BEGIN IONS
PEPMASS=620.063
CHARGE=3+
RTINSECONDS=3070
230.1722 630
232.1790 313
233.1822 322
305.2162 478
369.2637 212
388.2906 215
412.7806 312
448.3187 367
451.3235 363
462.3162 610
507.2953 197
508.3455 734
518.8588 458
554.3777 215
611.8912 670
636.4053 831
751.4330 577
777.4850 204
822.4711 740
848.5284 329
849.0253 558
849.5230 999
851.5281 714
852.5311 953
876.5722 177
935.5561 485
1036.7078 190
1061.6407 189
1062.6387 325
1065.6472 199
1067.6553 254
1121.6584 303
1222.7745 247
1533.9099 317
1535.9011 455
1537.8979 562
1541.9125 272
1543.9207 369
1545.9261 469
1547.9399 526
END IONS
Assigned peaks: 451.3235: y1 +K(+304.21) | 508.3455: y2 +G | 636.4053: y3 +Q | 751.4330: y4 +D | 822.4711: y5 +A | 935.5561: y6 +L | 1121.6584: y8 +SV | 369.2637: b1 2+ +(+304.21)-K(+304.21) | 412.7806: b2 2+ +S | 462.3162: b3 2+ +V | 1036.7078: b4 +L | 518.8588: b4 2+ | 554.3777: b5 2+ +A | 1222.7745: b6 +D | 611.8912: b6 2+ | 305.2162: tag ion
Suggested sequence: (+304.21)-K(+304.21)SVLADQGK(+304.21)
Conf.: very strong, 99%
Modified residues: a TMTpro tag on the N-terminus, a TMTpro tag on K1 and a TMTpro tag on K9; Calculated mass: 1857.1505 Da; Bonds covered: 8 of 8; Source protein: Bcl-2-associated transcription factor 1 (Bclaf1, Q8K019); Residues: 411-419; Species: Mus musculus; Precursor neutral mass: 1857.167 Da; Residues whose order the peaks leave open: none

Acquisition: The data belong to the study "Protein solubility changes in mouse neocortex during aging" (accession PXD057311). Sample from Mus musculus. Neocortex tissue fractions run on short gels, in-gel trypsin digestion, TMT 18-plex labelling, pooling, basic pH reverse phase fractionation, nano C18 LC-MS/MS (90 min gradient) in data-dependent HCD mode on an Orbitrap. Sample conditions: run type: fraction series; material: neocortex; fraction: basic pH fraction 20. Enzyme used for proteolysis: trypsin. MS/MS on Orbitrap Exploris 480, fragmentation by HCD.